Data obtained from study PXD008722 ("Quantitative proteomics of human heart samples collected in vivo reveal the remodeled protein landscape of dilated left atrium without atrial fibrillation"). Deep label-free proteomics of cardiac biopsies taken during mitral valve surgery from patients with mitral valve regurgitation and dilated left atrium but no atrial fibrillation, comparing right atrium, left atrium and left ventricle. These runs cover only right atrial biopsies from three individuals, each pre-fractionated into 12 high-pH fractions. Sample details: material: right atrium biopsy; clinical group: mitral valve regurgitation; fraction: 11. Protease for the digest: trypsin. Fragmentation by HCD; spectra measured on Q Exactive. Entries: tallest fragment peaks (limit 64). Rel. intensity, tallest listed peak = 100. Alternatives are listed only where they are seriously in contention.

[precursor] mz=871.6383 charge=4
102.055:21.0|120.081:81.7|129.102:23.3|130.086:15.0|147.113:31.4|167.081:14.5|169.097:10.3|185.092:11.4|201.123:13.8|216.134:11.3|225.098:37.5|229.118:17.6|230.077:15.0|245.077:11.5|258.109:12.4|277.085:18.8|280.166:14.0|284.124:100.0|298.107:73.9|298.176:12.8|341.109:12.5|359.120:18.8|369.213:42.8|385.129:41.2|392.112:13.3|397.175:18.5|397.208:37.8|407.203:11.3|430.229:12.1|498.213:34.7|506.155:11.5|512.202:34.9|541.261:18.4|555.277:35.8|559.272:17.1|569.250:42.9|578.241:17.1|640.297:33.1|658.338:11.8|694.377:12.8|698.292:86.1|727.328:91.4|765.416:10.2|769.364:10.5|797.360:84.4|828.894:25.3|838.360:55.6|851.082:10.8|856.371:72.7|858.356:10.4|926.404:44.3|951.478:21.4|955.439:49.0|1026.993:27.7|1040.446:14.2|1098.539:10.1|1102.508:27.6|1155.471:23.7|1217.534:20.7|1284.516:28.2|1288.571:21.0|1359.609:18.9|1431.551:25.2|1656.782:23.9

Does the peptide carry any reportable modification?
Yes. Mods: carbamidomethylation on C3, oxidation on M12 and trioxidation on C30.

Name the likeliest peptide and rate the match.
#1 SHC(+57.02)IAEVENDEM(+15.99)PADLPSLAADFVESKDVC(+47.98)K (prob. 90%)

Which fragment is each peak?
102.055 [imm. E]; 120.081 [imm. F]; 129.102 [y1-H2O+]; 130.086 [y1-NH3+]; 147.113 [y1+]; 167.081 [int. PS-H2O]; 169.097 [int. PA]; 185.092 [int. PS]; 201.123 [int. SL]; 216.134 [int. SK]; 225.098 [b2+]; 229.118 [int. EV]; 230.077 [int. ND]; 245.077 [int. DE]; 258.109 [int. AAD]; 277.085 [int. EM(+15.99)]; 280.166 [int. LPS-H2O]; 284.124 [int. PAD]; 298.107 [y2+]; 298.176 [int. LPS]; 341.109 [int. END-H2O]; 359.120 [int. END]; 369.213 [int. PSLA]; 385.129 [b3+]; 392.112 [int. DEM(+15.99)]; 397.175 [y3+]; 397.208 [int. PADL]; 430.229 [int. SKDV]; 498.213 [b4+]; 506.155 [int. NDEM(+15.99)]; 512.202 [y4+]; 555.277 [int. PSLAAD]; 569.250 [b5+]; 578.241 [b10++]; 640.297 [y5+]; 698.292 [b6+]; 727.328 [y6+]; 769.364 [a7+]; 797.360 [b7+]; 828.894 [y15++]; 838.360 [y7-H2O+]; 856.371 [y7+]; 926.404 [b8+]; 955.439 [y8+]; 1026.993 [y19++]; 1040.446 [b9+]; 1102.508 [y9+]; 1155.471 [b10+]; 1217.534 [y10+]; 1284.516 [b11+]; 1288.571 [y11+]; 1359.609 [y12+]; 1431.551 [b12+]; 1656.782 [y15+]

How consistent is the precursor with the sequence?
The calculated m/z is 871.6364, so the error is +2.2 ppm.

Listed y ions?
y1, y2, y3, y4, y5, y6, y7, y8, y9, y10, y11, y12, y15 and y19.

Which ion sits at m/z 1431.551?
Ion: b12+. m/z: 1431.551. Corresponds to the first 12 residues (SHCIAEVENDEM), charge 1+.